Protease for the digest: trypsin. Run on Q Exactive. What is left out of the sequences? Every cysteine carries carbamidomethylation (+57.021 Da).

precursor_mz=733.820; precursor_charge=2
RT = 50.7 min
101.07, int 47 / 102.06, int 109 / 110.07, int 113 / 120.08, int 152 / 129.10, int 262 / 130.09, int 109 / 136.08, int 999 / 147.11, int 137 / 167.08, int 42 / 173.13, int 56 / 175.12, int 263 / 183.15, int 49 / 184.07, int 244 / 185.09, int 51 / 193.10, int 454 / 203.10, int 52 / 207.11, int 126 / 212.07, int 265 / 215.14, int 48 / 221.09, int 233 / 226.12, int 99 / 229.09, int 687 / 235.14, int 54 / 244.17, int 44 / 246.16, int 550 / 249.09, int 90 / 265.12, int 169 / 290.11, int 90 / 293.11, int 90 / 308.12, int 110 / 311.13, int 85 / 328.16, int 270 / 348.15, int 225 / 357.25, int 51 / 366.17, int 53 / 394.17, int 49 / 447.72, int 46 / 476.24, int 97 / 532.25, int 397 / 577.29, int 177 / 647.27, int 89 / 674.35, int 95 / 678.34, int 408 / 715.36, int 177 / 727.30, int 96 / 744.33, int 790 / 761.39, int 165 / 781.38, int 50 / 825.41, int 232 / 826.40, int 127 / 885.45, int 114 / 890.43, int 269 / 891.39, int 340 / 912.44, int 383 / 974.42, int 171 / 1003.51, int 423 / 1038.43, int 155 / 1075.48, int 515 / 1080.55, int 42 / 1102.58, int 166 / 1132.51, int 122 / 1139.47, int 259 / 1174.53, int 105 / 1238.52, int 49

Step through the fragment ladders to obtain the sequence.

The 2+ precursor at m/z 733.820 corresponds to a neutral mass of 1465.625 Da.

y-ion ladder, read starting at the C-terminus, from H2O plus a proton (19.018):
y1 175.12: +156.10 = R
y2 246.16: +71.04 = A
y(n) 532.25: +286.09 = residues not identified by this step
y(n) 647.27: +115.02 = D
y(n) 744.33: +97.06 = P
y(n) 891.39: +147.06 = F
y(n) 1038.43: +147.04 = M(+15.99)
y(n) 1139.47: +101.04 = T
Beyond the last y ion, up to the whole peptide (MH+): 327.16 = residues not identified by this step

b series (read from the N-terminus; start 1.007, a proton):
b2 229.09: +228.08 = a gap that fits M + P, or N + N (order open)
b3 328.16: +99.07 = V

What the steps support is (228.08 Da)VTM(+15.99)FPD(286.09 Da)AR; they leave the rest open.

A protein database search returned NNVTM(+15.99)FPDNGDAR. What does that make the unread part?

NN accounts for the 228.08 gap (calc. 228.086).
NGD accounts for the 286.09 gap (calc. 286.091).
The whole peptide comes to 1465.626 Da, against 1465.625 measured.

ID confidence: almost certain
Matched peaks:
y_1	175.12
y_2	246.16
y_5	532.25
y_6	647.27
y_7	744.33
y_8	891.39
y_9	1038.43
y_10	1139.47
b_2	229.09
b_3	328.16
y_7-NH3	727.30
y_9-CH4SO	974.42
y_10-CH4SO	1075.48
b_2-NH3	212.07
b_3-NH3	311.13
immonium F	120.08